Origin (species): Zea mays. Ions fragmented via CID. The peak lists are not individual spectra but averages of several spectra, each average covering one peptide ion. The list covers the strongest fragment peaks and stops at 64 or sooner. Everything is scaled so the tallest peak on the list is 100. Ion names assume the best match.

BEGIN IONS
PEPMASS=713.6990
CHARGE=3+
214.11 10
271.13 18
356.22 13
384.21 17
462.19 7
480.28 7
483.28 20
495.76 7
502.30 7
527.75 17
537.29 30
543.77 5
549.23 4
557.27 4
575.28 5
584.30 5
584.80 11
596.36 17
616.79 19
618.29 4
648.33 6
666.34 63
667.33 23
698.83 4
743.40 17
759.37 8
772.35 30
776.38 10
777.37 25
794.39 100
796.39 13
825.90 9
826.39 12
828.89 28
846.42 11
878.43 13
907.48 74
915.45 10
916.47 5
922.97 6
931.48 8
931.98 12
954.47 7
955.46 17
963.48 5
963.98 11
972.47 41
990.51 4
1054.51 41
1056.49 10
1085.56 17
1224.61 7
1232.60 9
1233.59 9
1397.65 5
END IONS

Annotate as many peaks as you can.
m/z 214.11: b2
m/z 271.13: b3
m/z 356.22: a4
m/z 384.21: b4
m/z 480.28: y4
m/z 483.28: b5
m/z 495.76: y9-CH4SO^2
m/z 527.75: y9^2
m/z 537.29: y5
m/z 575.28: y10-H2O^2
m/z 584.30: y10^2
m/z 596.36: b6
m/z 648.33: y6-H2O
m/z 666.34: y6
m/z 667.33: y6+i
m/z 698.83: y13^2
m/z 743.40: b7
m/z 772.35: y14^2
m/z 776.38: y7-H2O
m/z 777.37: y7-NH3
m/z 794.39: y7
m/z 828.89: y15^2
m/z 846.42: y16-CH4SO^2
m/z 878.43: y16^2
m/z 907.48: y8
m/z 915.45: b9
m/z 916.47: b9+i
m/z 931.48: y18-CH4SO^2
m/z 931.98: y18-CH4SO^2+i
m/z 954.47: b10-H2O
m/z 955.46: b10-NH3
m/z 963.48: y18^2
m/z 963.98: y18^2+i
m/z 972.47: b10
m/z 990.51: y9-CH4SO
m/z 1054.51: y9
m/z 1085.56: b11
m/z 1224.61: y11
m/z 1232.60: b12
m/z 1233.59: b12+i

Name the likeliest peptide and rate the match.
NVGIVLM[Oxidation]GDGLM[Oxidation]IQEGSFVK
Assignment confidence: near certain, 99%

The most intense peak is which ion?
You are looking at y7 at m/z 794.39, which corresponds to the last 7 residues (QEGSFVK), charge 1+.